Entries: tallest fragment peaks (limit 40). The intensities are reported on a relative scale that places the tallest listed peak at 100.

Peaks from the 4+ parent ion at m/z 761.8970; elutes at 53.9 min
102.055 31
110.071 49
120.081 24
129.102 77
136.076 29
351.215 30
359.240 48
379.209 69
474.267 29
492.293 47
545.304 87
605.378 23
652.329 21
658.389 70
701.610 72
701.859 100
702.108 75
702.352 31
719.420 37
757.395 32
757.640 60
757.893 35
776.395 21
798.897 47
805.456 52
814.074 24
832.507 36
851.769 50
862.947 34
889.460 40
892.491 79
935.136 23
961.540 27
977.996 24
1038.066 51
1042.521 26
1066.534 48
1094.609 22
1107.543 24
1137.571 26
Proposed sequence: AGIHIINLEETEKCLDKAC[+71.0371]SFLADLAR
Reliability: fairly high
Monoisotopic mass: 3043.5471 Da | Intensity explained: 86% | From protein: Small ribosomal subunit protein uS2 (rpsB, B2UPX6) | Residues: 36-62
Interpreted peaks: 102.055 -> E immonium, 110.071 -> H immonium, 120.081 -> F immonium, 351.215 -> a4, 359.240 -> y3, 379.209 -> b4, 474.267 -> y4, 492.293 -> b5, 545.304 -> y5, 605.378 -> b6, 652.329 -> y17+++, 658.389 -> y6, 701.610 -> y24++++, 701.859 -> y24++++ M+1, 702.108 -> y24++++ M+2, 719.420 -> b7, 757.395 -> precursor-H2O++++, 757.640 -> precursor-NH3++++, 757.893 -> precursor-NH3++++ M+1, 776.395 -> b14++, 798.897 -> y14++, 805.456 -> y7, 814.074 -> y21+++, 832.507 -> b8, 851.769 -> y22+++, 862.947 -> y15++, 889.460 -> y23+++, 892.491 -> y8, 935.136 -> y24+++, 961.540 -> b9, 977.996 -> y17++, 1042.521 -> y18++, 1066.534 -> y9, 1137.571 -> y10

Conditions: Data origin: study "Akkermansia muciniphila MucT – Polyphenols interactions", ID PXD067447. In terms of species, the sample is from Akkermansia muciniphila ATCC BAA-835. Conditions of this sample: strain: MucT (ATCC BAA-835); material: cells; medium: basal medium; treatment: vehicle control; time: 12 h. The proteins were cleaved with trypsin. Acquisition details: instrument Orbitrap Exploris 480, fragmentation HCD.